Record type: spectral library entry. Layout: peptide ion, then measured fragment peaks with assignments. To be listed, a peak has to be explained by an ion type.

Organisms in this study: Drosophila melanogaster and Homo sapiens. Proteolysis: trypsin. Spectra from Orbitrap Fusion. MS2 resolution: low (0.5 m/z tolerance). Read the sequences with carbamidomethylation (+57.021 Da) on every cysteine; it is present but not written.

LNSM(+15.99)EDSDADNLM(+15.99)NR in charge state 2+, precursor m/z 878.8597
175.0	67	y1
444.0	58	b4-H2O
549.2	62	y4
663.1	87	y5
849.3	67	y7
964.3	76	y8
1051.2	100	y9
1166.3	58	y10
ID confidence: 0.99

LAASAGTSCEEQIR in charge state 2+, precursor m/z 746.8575
157.1	36	a2
175.1	18	y1
185.1	63	b2
256.1	23	b3
288.1	10	y2
325.2	30	b4-H2O
343.1	24	b4
414.1	13	b5
416.2	22	y3
531.2	13	y9-H2O 2+
545.2	19	y4
610.3	22	y11-H2O 2+
645.8	17	y12-H2O 2+
674.2	15	y5
834.3	33	y6
835.2	11	y6 isotope
921.3	63	y7
922.4	21	y7 isotope
1022.4	29	y8
1061.4	19	y9-H2O
1079.4	100	y9
1080.3	46	y9 isotope
1150.4	46	y10
1151.3	18	y10 isotope
1237.5	19	y11
ID confidence: 0.99

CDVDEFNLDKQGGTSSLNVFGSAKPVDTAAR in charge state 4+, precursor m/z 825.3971
133.2	23	a1
276.2	99	b2
347.2	20	a3
375.2	43	b3
418.3	35	y4
490.3	22	b4
610.6	35	y12 2+
619.2	17	b5
717.1	26	y14 2+
729.4	88	y7
730.4	35	y7 isotope
816.8	21	y16 2+
821.3	34	prec-H2O 4+
845.4	42	y25 3+
857.4	17	y8 or b24 3+
860.6	33	y17 2+
894.6	68	y26 3+
911.2	18	y18 2+
937.3	29	y27 3+
939.7	24	y19 2+
968.2	75	y20 2+
975.7	100	y28 3+
976.5	38	b8-NH3
1008.7	65	y29 3+
1023.3	16	y21-H2O 2+
1032.2	32	y21 2+
1047.2	27	y30 3+
1072.5	32	y11
1073.4	18	y11 isotope
ID confidence: 0.99

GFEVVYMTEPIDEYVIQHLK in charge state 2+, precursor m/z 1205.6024
120.1	34	immonium F
136.1	29	immonium Y
205.0	39	b2
334.1	100	b3
397.2	22	y3
433.2	59	b4
525.2	39	y4
532.1	71	b5
638.3	39	y5
826.2	24	b7
883.4	21	y7-NH3
1029.6	24	y8
1354.7	24	y11
ID confidence: 0.99